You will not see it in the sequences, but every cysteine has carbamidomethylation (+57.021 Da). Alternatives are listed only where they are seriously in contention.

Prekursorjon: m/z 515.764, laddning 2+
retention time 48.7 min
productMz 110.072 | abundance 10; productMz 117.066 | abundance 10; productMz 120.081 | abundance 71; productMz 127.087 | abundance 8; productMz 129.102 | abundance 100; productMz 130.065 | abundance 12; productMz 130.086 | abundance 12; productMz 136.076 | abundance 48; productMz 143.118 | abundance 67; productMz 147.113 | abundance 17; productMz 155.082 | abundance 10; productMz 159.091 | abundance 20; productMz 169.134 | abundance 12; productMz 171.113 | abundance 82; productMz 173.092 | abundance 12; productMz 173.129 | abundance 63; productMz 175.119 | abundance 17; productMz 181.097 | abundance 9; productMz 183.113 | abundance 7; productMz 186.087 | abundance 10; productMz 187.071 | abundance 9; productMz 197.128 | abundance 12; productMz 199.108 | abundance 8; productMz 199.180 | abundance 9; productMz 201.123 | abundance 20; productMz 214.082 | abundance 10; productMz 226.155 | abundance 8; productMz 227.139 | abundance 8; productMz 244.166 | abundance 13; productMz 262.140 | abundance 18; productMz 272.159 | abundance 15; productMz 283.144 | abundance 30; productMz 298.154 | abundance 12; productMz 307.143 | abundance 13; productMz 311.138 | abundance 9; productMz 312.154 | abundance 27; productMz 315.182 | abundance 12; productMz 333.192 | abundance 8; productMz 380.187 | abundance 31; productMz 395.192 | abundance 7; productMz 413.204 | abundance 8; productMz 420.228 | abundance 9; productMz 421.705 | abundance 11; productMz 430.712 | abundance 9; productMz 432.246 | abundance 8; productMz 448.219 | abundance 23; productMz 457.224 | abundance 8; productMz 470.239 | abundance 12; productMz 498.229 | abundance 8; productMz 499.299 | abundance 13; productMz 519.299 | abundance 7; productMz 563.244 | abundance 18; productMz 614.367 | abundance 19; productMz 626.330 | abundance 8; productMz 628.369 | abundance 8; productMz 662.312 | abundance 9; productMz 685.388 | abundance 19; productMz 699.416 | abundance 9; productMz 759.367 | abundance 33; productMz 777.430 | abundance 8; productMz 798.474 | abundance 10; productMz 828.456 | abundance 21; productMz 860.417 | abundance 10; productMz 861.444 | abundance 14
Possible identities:
1. VATPVDWKD [99%]
Elemental formula: C47H71N11O15
Theoretical neutral mass: 1029.5131 Da
Share of listed intensity explained: 35%
Backbone bonds with an ion: 6 of 8
Protein: Peroxiredoxin-6 (PRDX6, P30041)
Taxon: Homo sapiens
Cleavage: one end was not made by the enzyme
Order taken from the database: V1-A2, K8-D9
Fragment ions: 262.14 -> y2, 448.22 -> y3, 563.24 -> y4, 662.31 -> y5, 759.37 -> y6, 380.19 -> y6^2+, 860.42 -> y7, 430.71 -> y7^2+, 171.11 -> b2, 272.16 -> b3, 421.71 -> y7-H2O^2+, 457.22 -> y8-H2O^2+, 143.12 -> a2, 244.17 -> a3, 312.15 -> internal-PVD, 413.20 -> internal-TPVD, 626.33 -> internal-PVDWK, 159.09 -> Imm-W

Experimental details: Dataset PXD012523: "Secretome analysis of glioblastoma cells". The sample comes from Homo sapiens. The sample: strain: LN308 glioblastoma cell line; material: conditioned medium (secretome); medium: serum-free DMEM; extract: ethanol-precipitated proteins, tryptic digest. Proteins were cut into peptides with trypsin. Acquired on Q Exactive with HCD.